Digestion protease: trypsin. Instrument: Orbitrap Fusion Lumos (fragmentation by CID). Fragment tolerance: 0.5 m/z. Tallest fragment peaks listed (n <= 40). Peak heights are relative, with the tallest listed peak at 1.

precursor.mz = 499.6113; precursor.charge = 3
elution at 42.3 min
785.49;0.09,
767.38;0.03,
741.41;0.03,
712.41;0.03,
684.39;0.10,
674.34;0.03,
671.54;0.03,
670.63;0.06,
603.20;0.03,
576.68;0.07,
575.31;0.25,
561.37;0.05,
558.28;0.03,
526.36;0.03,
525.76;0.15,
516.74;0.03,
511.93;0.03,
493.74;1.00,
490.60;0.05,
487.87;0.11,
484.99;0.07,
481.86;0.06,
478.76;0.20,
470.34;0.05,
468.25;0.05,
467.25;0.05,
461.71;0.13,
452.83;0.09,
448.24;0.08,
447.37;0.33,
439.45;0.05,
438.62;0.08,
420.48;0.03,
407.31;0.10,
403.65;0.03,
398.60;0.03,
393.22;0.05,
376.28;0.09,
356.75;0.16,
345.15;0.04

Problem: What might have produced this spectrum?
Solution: (+229.16)-DTTHTHQAK(+229.16) (99%)

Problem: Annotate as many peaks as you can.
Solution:
| m/z | ion |
|---|---|
| 376.28 | y1 |
| 447.37 | y2 |
| 575.31 | y3 |
| 712.41 | y4 |
| 356.75 | y4(2+) |
| 407.31 | y5(2+) |
| 345.15 | b1 |
| 684.39 | b4 |
| 785.49 | b5 |
| 393.22 | b5(2+) |
| 461.71 | b6(2+) |
| 525.76 | b7(2+) |
| 561.37 | b8(2+) |
| 767.38 | b5-H2O |
| 452.83 | b6-H2O(2+) |
| 493.74 | precursor-H2O(3+) |
| 448.24 | y2 13C |

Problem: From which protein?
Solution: Conserved oligomeric Golgi complex subunit 1 (Cog1, A0A8I6AFV4), residues 565 to 573 (not unique: other genes encoding it, 1).

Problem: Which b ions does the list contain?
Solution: b1, b4, b5, b6, b7 and b8.